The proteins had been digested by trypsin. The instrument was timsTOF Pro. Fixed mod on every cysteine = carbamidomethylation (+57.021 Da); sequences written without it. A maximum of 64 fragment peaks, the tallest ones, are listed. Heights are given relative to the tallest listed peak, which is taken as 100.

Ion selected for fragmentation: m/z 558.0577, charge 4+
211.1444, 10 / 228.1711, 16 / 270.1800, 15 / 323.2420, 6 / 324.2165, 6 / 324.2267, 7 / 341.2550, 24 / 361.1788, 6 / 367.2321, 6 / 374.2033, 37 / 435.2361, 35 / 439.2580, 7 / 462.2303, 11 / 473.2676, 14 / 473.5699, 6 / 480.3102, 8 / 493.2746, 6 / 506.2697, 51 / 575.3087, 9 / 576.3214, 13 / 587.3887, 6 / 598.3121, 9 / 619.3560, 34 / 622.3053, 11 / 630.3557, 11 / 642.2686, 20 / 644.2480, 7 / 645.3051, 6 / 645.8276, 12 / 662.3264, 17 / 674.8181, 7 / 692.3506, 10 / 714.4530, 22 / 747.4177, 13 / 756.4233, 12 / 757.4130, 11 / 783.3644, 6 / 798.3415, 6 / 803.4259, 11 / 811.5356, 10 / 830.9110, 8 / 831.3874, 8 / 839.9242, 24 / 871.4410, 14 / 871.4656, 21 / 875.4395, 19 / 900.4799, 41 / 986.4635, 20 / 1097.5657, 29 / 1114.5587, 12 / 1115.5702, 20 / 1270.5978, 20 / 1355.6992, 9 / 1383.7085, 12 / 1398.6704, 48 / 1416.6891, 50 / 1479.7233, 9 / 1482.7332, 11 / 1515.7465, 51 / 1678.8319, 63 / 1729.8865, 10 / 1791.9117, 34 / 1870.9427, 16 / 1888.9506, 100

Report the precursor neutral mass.
2228.202 Da = 4 × (m/z − 1.00728).

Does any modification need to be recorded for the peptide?
No modification to report.

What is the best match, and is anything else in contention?
VKIPIYVQSSKDDHIAPYR [very strong, 99%]

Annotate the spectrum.
b2-NH3+ (211.14) | b2+ (228.17) | b3-H2O+ (323.24) | b3-NH3+ (324.23) | b3+ (341.26) | y3+ (435.24) | y4+ (506.27) | b15+++ (575.31) | y5+ (619.36) | b6+ (714.45) | y6+ (756.42) | y14-H2O++ (830.91) | y14-NH3++ (831.39) | y14++ (839.92) | y7+ (871.44) | y8+ (986.46) | y9+ (1114.56) | y11-H2O+ (1270.60) | y12-H2O+ (1398.67) | y12+ (1416.69) | y13+ (1515.75) | y14+ (1678.83) | y15+ (1791.91) | y16-H2O+ (1870.94) | y16+ (1888.95)

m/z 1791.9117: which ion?
m/z 1791.9117: y15+, the last 15 residues (IYVQSSKDDHIAPYR), charge 1+.

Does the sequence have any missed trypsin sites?
2 in total, after K2 and K11.